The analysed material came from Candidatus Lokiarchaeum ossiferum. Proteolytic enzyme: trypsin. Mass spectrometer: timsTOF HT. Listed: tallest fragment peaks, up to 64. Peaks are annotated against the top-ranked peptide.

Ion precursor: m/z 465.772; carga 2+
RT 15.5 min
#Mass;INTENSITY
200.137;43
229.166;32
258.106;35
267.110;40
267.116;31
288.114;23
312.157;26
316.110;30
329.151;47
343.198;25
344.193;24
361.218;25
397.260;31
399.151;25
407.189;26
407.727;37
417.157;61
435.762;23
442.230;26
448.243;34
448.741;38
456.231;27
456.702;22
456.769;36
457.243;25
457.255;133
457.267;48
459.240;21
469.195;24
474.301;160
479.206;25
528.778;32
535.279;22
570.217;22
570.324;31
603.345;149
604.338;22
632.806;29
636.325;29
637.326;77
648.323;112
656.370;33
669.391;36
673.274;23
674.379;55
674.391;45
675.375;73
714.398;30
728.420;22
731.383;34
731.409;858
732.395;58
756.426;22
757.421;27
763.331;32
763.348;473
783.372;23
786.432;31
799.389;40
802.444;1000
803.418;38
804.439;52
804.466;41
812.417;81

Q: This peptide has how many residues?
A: The peptide has 9 residues.

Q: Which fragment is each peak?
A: 200.137 (b2) | 229.166 (a3) | 258.106 (internal-GAE) | 344.193 (y3-NH3) | 361.218 (y3) | 456.769 (prec-H2O^2+) | 457.243 (b5) | 457.255 (prec-NH3^2+) | 474.301 (y4) | 570.324 (b6) | 603.345 (y5) | 656.370 (y6-H2O) | 669.391 (b7) | 674.379 (y6) | 731.409 (y7) | 756.426 (b8) | 802.444 (y8)

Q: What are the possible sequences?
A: KAGAEIVSR
Estimated probability: 99%
Lower-ranked matches: none

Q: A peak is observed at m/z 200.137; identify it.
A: The annotation at m/z 200.137 is b2, which stands for the first 2 residues (KA), charge 1+.

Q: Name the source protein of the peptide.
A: DNA-binding protein HMt-2 (NEF87_005109, A0ABY6I2C3), residues 19 to 27 (other genes whose proteins hold it: 1).

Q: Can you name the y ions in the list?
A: y3, y4, y5, y6, y7 and y8.

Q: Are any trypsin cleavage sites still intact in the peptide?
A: The missed-cleavage count is 1, with no cut after K1.